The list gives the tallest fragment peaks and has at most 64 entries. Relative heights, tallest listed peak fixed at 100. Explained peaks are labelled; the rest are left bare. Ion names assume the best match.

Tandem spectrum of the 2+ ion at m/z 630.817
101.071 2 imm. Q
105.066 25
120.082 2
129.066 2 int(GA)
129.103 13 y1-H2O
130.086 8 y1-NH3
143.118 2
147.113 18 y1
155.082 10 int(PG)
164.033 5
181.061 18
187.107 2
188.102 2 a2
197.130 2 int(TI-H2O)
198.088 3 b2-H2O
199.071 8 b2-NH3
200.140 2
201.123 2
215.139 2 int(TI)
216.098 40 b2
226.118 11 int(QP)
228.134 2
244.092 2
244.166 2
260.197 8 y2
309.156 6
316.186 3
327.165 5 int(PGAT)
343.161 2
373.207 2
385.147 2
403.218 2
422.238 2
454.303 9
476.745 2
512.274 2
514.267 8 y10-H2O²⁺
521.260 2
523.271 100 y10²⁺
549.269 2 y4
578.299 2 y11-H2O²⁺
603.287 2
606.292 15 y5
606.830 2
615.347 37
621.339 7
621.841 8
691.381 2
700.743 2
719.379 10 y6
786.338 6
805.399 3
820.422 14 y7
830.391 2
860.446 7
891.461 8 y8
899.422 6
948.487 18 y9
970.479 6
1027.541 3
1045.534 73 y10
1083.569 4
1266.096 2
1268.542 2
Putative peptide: SQPGATIGC[Carbamidomethyl]EIK
ID confidence: very strong, 99%
Modified residues: carbamidomethylation on C9
Calculated mass: 1259.6180 Da
Share of listed intensity explained: 66%
Cleavages seen: 9 of 11
Protein: PHD finger protein 6 (PHF6, Q8IWS0)
Protein positions: 284-295
Order not fixed by the main ion series: S1-Q2, C9-E10

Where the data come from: Species sampled: Homo sapiens. The sample: material: colorectal tissue, microdissected cells (FFPE); clinical group: cancer. Fragmentation by HCD.